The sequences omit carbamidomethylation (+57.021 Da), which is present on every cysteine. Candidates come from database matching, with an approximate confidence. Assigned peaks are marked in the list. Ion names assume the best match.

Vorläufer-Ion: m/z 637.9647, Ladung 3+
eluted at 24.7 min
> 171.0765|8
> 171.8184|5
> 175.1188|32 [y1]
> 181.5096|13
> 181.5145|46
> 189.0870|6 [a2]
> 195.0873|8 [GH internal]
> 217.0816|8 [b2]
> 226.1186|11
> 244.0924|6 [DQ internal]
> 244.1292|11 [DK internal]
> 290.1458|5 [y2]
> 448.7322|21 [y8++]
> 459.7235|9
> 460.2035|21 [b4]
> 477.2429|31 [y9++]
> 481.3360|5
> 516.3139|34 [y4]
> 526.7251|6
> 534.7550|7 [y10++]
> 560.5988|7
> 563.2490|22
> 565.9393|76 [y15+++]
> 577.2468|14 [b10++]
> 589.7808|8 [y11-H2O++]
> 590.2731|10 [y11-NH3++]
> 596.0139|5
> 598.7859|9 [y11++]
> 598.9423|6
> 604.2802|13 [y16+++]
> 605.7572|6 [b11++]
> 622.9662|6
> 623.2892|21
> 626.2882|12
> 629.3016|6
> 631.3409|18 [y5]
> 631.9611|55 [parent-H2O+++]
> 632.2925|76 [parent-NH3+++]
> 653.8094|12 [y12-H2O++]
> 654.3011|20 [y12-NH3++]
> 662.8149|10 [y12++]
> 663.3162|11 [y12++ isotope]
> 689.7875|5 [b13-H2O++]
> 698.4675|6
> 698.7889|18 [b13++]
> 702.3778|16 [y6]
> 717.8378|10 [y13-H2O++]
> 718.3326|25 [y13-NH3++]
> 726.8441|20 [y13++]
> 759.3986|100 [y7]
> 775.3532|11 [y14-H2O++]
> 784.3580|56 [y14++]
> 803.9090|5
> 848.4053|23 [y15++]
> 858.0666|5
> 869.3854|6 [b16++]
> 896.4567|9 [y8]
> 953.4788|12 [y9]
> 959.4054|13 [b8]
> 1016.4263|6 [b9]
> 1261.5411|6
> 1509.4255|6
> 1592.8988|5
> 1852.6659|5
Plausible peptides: {"TDKDQQQDGHGADILDR": 0.99}
Elemental formula: C76H122N26O32
Monoisotopic mass: 1910.8718 Da
Error: +0.2 ppm
Explained intensity: 79%
Bonds covered: 15 of 16
Source protein: TmcB/TmcC TPR repeats domain-containing protein (CHLRE_01g004124v5, A0A2K3E4X8)
Protein positions: 29-45
Protein's organism: Chlamydomonas reinhardtii
Measured neutral mass: 1910.872 Da
Residues the ladder does not order: none

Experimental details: This sample is of Chlamydomonas reinhardtii origin. The study determines the structure of retrograde intraflagellar transport trains in Chlamydomonas cilia using cryo-electron tomography and in situ cross-linking mass spectrometry. Cilia from a temperature-sensitive dynein-2 mutant, shifted to the restrictive temperature to enrich retrograde trains, were cross-linked with DSSO during deciliation. Size-exclusion fractions of the digest were analysed by LC-MS in two independent preparations. Recorded for this sample: strain: CC-4422 (dhc1b-3, mt+); genotype: dhc1b-3 temperature-sensitive dynein-2 heavy chain mutant; material: cilia; treatment: 34 °C for 10 hours, in situ DSSO cross-linking; medium: Tris-acetate-phosphate (TAP); extract: DSSO cross-linked peptides, size exclusion chromatography fraction; fraction: SEC B12. The peptides result from digestion with trypsin. Source instrument: Orbitrap Eclipse.